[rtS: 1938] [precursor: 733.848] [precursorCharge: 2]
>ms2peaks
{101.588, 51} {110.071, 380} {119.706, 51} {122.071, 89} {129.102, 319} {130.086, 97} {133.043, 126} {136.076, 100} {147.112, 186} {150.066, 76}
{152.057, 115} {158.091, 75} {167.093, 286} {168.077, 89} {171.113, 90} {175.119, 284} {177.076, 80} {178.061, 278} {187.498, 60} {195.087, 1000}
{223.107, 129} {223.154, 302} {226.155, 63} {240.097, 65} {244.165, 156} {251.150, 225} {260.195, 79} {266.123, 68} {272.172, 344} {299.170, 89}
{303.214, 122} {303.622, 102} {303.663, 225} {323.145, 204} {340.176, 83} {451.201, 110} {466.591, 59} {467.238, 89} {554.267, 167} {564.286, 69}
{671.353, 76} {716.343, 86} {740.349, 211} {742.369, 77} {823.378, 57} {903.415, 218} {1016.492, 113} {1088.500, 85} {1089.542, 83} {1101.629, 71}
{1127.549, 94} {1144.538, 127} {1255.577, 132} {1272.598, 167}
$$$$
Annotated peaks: [(175.12, "y1"), (272.17, "y2"), (1016.49, "y8"), (1144.54, "y9"), (1272.60, "y10"), (195.09, "b2"), (323.15, "b3"), (451.20, "b4"), (158.09, "y1-NH3"), (1127.55, "y9-NH3"), (1255.58, "y10-NH3"), (177.08, "b2-H2O"), (167.09, "a2"), (110.07, "immonium H"), (133.04, "immonium C(cam)")]
Assignment: HGQQC[Carbamidomethyl]LK[Carboxymethyl]MPGPR [35%]
Observed mass: 1465.681 Da

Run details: The study covers Caenorhabditis elegans and Homo sapiens. Enzyme: trypsin. The spectra come from Q Exactive HF, and fragmentation was by HCD.